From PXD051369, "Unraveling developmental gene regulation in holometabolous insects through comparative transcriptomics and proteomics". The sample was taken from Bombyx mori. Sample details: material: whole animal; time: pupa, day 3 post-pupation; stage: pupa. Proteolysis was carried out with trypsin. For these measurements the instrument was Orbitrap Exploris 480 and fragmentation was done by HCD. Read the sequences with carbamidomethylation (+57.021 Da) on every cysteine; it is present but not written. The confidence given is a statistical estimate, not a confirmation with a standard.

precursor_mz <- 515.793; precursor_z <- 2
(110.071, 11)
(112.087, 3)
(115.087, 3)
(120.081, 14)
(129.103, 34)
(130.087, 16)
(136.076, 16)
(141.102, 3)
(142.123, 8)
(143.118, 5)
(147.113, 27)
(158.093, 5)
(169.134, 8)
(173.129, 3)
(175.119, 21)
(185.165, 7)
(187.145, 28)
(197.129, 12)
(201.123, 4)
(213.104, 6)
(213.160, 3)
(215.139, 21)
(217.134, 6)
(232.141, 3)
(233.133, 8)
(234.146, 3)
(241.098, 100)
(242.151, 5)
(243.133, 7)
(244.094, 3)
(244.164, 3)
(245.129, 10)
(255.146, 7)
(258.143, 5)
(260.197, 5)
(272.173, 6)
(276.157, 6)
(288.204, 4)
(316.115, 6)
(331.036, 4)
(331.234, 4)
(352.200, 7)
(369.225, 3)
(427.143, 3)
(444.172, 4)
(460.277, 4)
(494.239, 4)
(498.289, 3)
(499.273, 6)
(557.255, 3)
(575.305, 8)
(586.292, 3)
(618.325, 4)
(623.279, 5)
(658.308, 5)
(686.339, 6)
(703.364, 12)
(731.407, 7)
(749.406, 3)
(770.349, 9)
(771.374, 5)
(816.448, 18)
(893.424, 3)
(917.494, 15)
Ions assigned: y1-H2O = 129.10 | y1-NH3 = 130.09 | y1 = 147.11 | a2 = 187.15 | b2-H2O = 197.13 | b2 = 215.14 | y2 = 260.20 | int DEA = 316.12 | y3 = 331.23 | int QDEA = 444.17 | y4 = 460.28 | y5 = 575.31 | y6-NH3 = 686.34 | y6 = 703.36 | y7 = 816.45 | y8 = 917.49
Best candidate: ITLQDEAIK (confident)
Mods: none
Chemical formula: C45H79N11O16
Calculated monoisotopic mass: 1029.5706 Da
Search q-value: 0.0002
Protein's organism: Bombyx mori
Residues the ladder does not order: none